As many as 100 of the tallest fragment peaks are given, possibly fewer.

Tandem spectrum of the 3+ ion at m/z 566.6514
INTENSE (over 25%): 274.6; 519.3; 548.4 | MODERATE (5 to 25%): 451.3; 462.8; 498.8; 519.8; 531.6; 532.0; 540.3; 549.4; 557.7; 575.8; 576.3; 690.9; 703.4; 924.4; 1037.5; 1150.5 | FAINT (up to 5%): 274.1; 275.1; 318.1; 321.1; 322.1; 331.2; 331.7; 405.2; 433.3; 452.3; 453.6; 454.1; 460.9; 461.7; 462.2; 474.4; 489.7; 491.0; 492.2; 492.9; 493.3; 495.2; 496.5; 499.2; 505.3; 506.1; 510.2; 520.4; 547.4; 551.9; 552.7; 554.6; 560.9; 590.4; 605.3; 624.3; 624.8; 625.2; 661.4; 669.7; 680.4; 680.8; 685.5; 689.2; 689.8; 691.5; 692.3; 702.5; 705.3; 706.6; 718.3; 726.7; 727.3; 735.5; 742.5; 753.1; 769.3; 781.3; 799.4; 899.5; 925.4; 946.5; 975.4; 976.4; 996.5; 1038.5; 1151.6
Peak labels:
* 451.3 = y1 +K[TMTpro]
* 548.4 = y2 +P
* 274.6 = y2++
* 661.4 = y3 +L
* 331.2 = y3++
* 680.4 = b3 +[TMTpro]-QSC[Carbamidomethyl]
* 924.4 = b5 +ED
* 462.8 = b5++
* 1037.5 = b6 +L
* 519.3 = b6++
* 1150.5 = b7 +L
* 575.8 = b7++
* 452.3 = y1 M+1
* 549.4 = y2 M+1
* 925.4 = b5 M+1
* 1038.5 = b6 M+1
* 1151.6 = b7 M+1
Plausible peptides: {"[TMTpro]-QSC[Carbamidomethyl]EDLLPK[TMTpro]": 0.99}
Modifications: a TMTpro tag on the N-terminus, carbamidomethylation on C3 and a TMTpro tag on K9 | Molecular formula: C61[13C]14H126N14[15N]4O23S | Calculated monoisotopic mass: 1696.9315 Da | Bond coverage: 5 of 8 | Source protein: Integral membrane protein (KY5_4903c, A0A291QDY7) | Taxon: Streptomyces formicae | Neutral mass: 1696.932 Da | Residues the ladder does not order: Q1-C3, E4-D5

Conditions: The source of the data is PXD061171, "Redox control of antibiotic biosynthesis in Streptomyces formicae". The sample was obtained from Streptomyces formicae. Sample conditions: material: whole-cell biomass; medium: SFM agar; time: 5 days growth. The protease here was trypsin. For these measurements the instrument was Orbitrap Eclipse and fragmentation was done by CID. Fragments were measured at unit resolution, so match them within 0.5 m/z.